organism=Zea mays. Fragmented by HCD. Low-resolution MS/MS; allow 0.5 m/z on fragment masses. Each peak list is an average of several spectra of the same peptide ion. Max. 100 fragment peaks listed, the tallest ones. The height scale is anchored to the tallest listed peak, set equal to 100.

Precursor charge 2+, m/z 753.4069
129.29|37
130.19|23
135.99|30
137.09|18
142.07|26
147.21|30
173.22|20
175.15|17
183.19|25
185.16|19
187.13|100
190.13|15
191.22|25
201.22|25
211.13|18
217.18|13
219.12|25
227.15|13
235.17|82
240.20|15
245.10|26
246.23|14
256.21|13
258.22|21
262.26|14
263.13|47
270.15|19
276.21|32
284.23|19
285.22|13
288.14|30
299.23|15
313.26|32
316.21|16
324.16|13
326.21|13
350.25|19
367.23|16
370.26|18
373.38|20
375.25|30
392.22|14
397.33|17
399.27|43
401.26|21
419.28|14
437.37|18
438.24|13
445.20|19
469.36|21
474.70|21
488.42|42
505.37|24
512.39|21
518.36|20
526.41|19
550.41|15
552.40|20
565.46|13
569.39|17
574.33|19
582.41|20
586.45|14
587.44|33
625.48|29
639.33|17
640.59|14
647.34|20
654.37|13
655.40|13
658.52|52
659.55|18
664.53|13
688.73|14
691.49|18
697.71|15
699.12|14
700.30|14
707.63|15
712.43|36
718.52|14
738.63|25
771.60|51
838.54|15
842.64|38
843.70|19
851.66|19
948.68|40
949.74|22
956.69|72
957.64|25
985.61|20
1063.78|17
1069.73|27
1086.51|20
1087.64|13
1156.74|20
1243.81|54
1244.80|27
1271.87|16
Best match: MMSSLNALAVLVEK (very high, 99%)
Share of listed intensity explained: 35%; Order not fixed by the main ion series: none
Peaks accounted for:
m/z 147.21: y1
m/z 235.17: a2
m/z 245.10: b2-H2O
m/z 258.22: y2-H2O
m/z 263.13: b2
m/z 276.21: y2
m/z 350.25: b3
m/z 375.25: y3
m/z 419.28: b4-H2O
m/z 437.37: b4
m/z 488.42: y4
m/z 550.41: b5
m/z 587.44: y5
m/z 647.34: b6-NH3
m/z 658.52: y6
m/z 659.55: y6 13C
m/z 771.60: y7
m/z 842.64: y8
m/z 843.70: y8 13C
m/z 956.69: y9
m/z 957.64: y9 13C
m/z 1069.73: y10
m/z 1156.74: y11
m/z 1243.81: y12
m/z 1244.80: y12 13C